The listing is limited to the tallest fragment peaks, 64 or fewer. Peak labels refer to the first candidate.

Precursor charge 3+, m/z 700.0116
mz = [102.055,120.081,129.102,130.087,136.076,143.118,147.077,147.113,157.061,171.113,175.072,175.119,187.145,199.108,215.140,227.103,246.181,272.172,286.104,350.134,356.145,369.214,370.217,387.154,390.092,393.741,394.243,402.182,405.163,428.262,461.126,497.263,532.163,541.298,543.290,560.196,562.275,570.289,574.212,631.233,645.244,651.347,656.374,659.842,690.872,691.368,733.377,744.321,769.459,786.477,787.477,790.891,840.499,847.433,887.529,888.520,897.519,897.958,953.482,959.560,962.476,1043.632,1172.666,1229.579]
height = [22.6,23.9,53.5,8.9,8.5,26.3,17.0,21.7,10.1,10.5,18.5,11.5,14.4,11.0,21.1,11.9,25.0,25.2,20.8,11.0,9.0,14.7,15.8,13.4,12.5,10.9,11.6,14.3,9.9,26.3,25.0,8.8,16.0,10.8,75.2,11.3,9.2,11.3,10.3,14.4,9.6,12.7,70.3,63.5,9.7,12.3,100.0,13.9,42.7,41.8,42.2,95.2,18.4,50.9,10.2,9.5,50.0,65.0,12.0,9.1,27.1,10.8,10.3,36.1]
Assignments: imm E (102.055) | imm F (120.081) | a2 (147.077) | b2-H2O (157.061) | b2 (175.072) | y1 (175.119) | b3-H2O (286.104) | b4-H2O (387.154) | b4 (405.163) | y8++ (497.263) | y11++ (659.842) | y12++ (733.377) | y13++ (790.891) | y14++ (847.433) | y15++ (897.958) | y16-H2O++ (953.482) | y16++ (962.476)
Candidates:
1. SSETLDFPVERDETFAVR, 0.90
Modifications: none
Elemental formula: C91H140N24O33
Intensity explained: 37%
Backbone bonds with an ion: 8 of 17
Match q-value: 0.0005
Protein's organism: Methanococcus maripaludis
Measured neutral mass: 2097.013 Da
Order not fixed by the main ion series: P8-E10, R11-V17

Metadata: The study's record names Nitratidesulfovibrio vulgaris str. Hildenborough and Methanococcus maripaludis S2. Conditions of this sample: treatment: monoculture; material: whole cells; medium: CCMA medium, anaerobic, 37 °C; time: stationary phase. The peptides result from digestion with trypsin. The mass spectrometer used was Orbitrap Exploris 480, with HCD as the fragmentation method.